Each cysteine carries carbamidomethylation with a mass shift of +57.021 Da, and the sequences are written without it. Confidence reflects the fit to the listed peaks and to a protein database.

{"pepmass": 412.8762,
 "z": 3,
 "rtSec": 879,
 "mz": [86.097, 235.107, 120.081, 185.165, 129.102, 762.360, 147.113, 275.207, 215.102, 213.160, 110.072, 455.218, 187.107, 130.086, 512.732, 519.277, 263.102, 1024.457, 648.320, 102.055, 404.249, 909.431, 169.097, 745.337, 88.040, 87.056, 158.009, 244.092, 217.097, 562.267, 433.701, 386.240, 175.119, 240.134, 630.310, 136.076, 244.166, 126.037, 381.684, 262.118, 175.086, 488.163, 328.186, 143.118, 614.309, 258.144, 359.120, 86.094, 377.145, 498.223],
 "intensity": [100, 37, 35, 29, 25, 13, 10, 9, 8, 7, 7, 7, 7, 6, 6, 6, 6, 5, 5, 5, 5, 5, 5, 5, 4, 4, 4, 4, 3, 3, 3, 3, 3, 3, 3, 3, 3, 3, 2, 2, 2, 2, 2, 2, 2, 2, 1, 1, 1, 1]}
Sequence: IVDFNEDEKK 99%
Modified residues: none
Elemental formula: C54H85N13O20
Matched intensity: 90%
Bonds covered: 9 of 9
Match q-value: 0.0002
Protein match: 30S ribosomal protein S1 (rps1, C7GDH9)
Organism: Roseburia intestinalis
Neutral mass: 1235.607 Da
Order not shown by the fragments: none
Fragment assignments: 86.097 is immonium L/I; 235.107 is int(DF-CO); 120.081 is immonium F; 185.165 is a2; 129.102 is y1-H2O; 762.360 is y6; 147.113 is y1; 275.207 is y2; 215.102 is int(VD); 213.160 is b2; 455.218 is y7²⁺; 187.107 is int(VD-CO); 130.086 is y1-NH3; 512.732 is y8²⁺; 519.277 is y4; 263.102 is int(DF); 1024.457 is y8; 648.320 is y5; 102.055 is immonium E; 404.249 is y3; 909.431 is y7; 745.337 is y6-NH3; 88.040 is immonium D; 87.056 is immonium N; 244.092 is int(NE); 562.267 is y9²⁺; 386.240 is y3-H2O; 240.134 is int(EK-H2O); 630.310 is y5-H2O; 381.684 is y6²⁺; 262.118 is int(FN); 488.163 is int(NEDE); 328.186 is b3; 258.144 is int(EK); 359.120 is int(NED); 377.145 is int(DFN)

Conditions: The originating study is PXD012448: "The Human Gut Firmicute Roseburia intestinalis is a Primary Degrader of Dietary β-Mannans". The sample originates from Roseburia intestinalis L1-82. Sample conditions: strain: L1-82; genome: PRJNA30005; medium: YCFA with 0.5% acetylated galactoglucomannan; time: mid-exponential phase. Proteins were digested with trypsin. Instrument: Q Exactive (fragmentation by HCD).